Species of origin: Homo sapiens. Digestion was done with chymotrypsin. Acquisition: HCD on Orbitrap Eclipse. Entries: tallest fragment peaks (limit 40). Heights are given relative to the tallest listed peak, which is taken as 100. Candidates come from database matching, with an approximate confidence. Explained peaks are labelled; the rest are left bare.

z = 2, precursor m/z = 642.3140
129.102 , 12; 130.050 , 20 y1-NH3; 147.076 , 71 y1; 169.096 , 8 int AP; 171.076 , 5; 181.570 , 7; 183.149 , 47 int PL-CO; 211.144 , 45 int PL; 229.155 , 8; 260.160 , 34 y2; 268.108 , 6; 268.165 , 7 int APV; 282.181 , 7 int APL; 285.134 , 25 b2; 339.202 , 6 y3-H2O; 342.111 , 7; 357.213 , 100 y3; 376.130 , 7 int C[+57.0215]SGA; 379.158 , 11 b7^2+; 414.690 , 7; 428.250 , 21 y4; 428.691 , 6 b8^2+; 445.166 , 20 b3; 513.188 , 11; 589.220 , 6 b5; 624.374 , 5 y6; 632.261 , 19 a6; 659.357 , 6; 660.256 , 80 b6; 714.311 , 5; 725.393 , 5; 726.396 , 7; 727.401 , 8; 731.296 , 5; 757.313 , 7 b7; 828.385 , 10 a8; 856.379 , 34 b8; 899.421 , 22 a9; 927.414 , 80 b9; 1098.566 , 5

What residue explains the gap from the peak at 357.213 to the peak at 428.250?
Observed 71.037, residue mass 71.037, matched to alanine (A).

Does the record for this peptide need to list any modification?
Modified: yes (carbamidomethylation on C3).

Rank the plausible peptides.
FHC[+57.0215]SGAPVAPLQ
Confidence: 0.99

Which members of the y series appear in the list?
y1, y2, y3, y4 and y6.